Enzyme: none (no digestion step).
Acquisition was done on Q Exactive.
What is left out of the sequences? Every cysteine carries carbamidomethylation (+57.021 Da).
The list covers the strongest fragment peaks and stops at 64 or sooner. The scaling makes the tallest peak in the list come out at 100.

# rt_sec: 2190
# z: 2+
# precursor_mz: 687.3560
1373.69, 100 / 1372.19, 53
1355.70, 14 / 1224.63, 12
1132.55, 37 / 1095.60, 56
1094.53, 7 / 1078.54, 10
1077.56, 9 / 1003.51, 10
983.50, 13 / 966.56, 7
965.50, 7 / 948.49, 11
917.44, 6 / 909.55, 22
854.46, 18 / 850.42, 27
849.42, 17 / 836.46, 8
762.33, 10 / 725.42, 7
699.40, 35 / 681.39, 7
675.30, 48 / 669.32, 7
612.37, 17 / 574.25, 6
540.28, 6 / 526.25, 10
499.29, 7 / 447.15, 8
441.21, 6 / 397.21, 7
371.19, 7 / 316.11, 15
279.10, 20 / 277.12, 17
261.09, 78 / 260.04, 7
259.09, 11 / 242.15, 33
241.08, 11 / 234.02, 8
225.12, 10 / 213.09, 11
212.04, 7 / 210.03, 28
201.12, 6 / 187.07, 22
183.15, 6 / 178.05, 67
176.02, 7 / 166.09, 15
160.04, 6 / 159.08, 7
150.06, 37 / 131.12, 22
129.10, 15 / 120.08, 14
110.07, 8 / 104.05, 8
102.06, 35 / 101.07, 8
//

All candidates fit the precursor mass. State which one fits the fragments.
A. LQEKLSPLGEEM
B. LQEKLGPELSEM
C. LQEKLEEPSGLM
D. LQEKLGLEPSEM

A (LQEKLSPLGEEM). Per candidate, the matched b and y ions number 15 for A, 11 for B, 9 for C and 11 for D.

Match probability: 0.99
Fragment ions: 1373.69 prec, 261.09 y2-H2O, 1095.60 b10, 675.30 y6, 150.06 y1, 1132.55 y10, 102.06 immonium E, 699.40 b6, 242.15 b2, 909.55 b8, 279.10 y2, 612.37 b5, 316.11 GEE internal, 1224.63 b11, 225.12 b2-NH3, 1003.51 y9, 762.33 y7, 526.25 PLGEE internal, 101.07 immonium Q, 104.05 immonium M, 447.15 y4-H2O, 966.56 b9, 681.39 b6-H2O, 371.19 b3, 397.21 PLGE internal, 499.29 b4